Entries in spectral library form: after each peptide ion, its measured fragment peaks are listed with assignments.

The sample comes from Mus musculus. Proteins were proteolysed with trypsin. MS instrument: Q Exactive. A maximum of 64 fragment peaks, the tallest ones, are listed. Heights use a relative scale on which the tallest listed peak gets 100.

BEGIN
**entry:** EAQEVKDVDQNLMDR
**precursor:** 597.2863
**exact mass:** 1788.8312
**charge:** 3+
peak_mz	Rel. Int.	Annotation
129.066	7
129.103	100
130.086	13
136.076	27
147.113	19
155.082	50
155.118	13
158.093	8	y1-NH3
173.092	43	a2
175.119	94	y1
183.077	43	b2-H2O
183.114	8
185.092	6
189.087	8
199.181	90
200.103	19	internal AQ
201.124	13
203.121	14
217.082	23
218.151	13
226.119	6
227.176	19
240.099	13	internal QE-H2O
241.082	19
244.094	8	internal DQ
258.109	35	internal QE
273.119	14	y2-NH3
290.146	38	y2
311.136	64	b3-H2O
311.171	9
343.198	14	internal VKD
355.161	8
358.149	7
379.686	7	y6-H2O++
421.186	85	y3
440.174	37	b4-H2O
454.233	7
458.231	23
472.200	6
490.212	7
534.272	60	y4
539.247	16	b5-H2O
608.787	18	y10-NH3++
617.301	16	y10++
631.286	17	y5-NH3
646.364	6
648.315	45	y5
671.377	33
673.364	17
722.861	7
742.333	14	b13-NH3++
744.336	6
759.345	31	y6-NH3
776.377	30	y6
781.396	20
781.901	22
782.385	27
799.480	7
891.397	28	y7
959.497	20
991.464	7
996.467	7	b9-H2O
1072.584	7
1105.496	23	y9
END
P(correct): 95%

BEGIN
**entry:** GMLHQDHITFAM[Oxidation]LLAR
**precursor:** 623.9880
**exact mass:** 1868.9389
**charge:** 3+
peak_mz	Rel. Int.	Annotation
129.102	34
136.076	37
147.113	7
155.082	10
161.074	22	a2
175.119	54	y1
185.092	8
185.165	43
187.144	100
189.069	17	b2
197.128	15
201.124	22
213.160	10
215.139	78
227.176	9
233.165	50
246.156	9	y2
251.150	23
261.160	18
266.125	9
272.172	8
302.153	8	b3
316.153	8
359.240	16	y3
375.237	10
381.152	21	internal HQD
387.671	7
396.185	61
410.181	46	b7++
420.220	8
452.726	22
466.729	9	b8++
472.326	9	y4
477.242	48
508.233	13
508.301	7
518.214	20	internal HQDH
555.361	21	y5-CH4SO
576.312	25
613.315	9
618.321	10	precursor-NH3+++
619.357	10	y5
626.301	7	b11++
626.395	33	y6-CH4SO
682.303	21	b6
689.391	8
690.402	31	y6
722.732	18
773.468	55	y7-CH4SO
778.391	8
791.371	20
809.942	8
819.358	48	b7
832.458	25
837.464	17	y7
873.411	25
874.524	84
876.513	8
884.428	9
933.500	38
938.519	38	y8
986.498	18
987.497	18
1032.573	44
END
P(correct): 99%